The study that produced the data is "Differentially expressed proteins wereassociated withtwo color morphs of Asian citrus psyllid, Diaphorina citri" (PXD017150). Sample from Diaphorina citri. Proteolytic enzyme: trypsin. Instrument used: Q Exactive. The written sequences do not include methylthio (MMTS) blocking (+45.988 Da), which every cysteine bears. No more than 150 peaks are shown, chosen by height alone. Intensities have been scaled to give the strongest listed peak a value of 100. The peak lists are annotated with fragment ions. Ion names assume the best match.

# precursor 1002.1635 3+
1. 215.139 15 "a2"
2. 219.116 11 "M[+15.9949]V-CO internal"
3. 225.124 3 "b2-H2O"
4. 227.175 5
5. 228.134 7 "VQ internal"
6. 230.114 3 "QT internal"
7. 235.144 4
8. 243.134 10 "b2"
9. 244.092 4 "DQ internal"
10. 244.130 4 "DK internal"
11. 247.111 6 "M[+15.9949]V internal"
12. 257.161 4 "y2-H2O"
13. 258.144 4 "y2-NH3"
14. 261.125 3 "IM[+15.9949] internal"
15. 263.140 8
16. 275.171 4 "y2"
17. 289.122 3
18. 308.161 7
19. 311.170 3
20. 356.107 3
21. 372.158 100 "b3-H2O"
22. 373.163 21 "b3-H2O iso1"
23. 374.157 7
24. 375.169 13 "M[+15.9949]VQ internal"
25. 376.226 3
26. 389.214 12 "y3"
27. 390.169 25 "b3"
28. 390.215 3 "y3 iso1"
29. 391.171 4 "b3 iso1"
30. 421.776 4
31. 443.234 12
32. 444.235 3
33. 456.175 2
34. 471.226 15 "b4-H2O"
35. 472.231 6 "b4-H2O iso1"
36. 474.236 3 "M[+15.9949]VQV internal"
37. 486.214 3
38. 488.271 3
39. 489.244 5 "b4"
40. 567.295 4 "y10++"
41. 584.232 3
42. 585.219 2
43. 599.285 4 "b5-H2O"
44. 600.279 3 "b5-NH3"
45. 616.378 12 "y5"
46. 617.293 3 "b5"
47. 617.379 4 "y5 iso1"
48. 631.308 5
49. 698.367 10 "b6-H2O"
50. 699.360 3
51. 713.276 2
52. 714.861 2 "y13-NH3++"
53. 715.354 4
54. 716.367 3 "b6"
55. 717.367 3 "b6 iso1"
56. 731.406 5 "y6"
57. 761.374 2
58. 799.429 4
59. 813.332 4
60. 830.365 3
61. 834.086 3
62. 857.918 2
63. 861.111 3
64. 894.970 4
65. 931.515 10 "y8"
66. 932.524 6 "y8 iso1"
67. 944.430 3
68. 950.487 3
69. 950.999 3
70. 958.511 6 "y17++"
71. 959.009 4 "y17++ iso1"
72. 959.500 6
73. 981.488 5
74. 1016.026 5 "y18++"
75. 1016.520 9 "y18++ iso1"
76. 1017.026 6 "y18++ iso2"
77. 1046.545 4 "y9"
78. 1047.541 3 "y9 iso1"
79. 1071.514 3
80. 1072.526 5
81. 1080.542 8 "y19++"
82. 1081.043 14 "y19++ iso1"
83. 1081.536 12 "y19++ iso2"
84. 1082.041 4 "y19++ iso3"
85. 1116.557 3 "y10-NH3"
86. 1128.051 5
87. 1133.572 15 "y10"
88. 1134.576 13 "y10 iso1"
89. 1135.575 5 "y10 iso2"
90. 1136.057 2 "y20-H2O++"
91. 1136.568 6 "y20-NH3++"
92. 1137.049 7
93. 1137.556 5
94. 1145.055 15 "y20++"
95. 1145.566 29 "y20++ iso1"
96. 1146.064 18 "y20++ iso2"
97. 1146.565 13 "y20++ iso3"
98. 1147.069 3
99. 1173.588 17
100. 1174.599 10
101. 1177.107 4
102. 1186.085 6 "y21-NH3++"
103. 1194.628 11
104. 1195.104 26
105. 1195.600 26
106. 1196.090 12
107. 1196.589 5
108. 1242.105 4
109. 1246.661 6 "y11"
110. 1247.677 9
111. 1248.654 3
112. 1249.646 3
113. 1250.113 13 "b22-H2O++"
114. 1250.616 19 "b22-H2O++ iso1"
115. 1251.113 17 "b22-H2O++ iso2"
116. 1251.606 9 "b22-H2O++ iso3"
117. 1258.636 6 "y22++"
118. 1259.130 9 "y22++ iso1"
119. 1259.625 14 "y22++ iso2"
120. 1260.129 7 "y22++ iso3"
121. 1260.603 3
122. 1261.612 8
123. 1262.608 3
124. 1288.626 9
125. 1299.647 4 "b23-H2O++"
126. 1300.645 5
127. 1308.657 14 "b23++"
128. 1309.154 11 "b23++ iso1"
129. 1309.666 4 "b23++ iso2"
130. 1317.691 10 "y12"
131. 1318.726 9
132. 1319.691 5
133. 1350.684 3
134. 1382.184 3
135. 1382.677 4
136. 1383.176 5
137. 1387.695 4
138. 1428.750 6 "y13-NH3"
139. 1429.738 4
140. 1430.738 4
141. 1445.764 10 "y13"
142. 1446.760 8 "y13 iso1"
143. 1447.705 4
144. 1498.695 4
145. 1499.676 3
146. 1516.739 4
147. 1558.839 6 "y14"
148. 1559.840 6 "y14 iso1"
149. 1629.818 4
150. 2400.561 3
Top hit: EIM[+15.9949]VQVEEDQTQIQALSDSLDKVNQK (confidence 0.99)
Modifications: oxidation on M3; Formula: C125H210N34O49S; Calculated mass: 3003.4707 Da; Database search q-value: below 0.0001; Source protein: Paramyosin, long form (LOC103508718, A0A3Q0IRX6); Protein positions: 1249-1274; Order not fixed by the main ion series: E1-I2, Q10-Q12, S19-L20, K22-V23, Q25-K26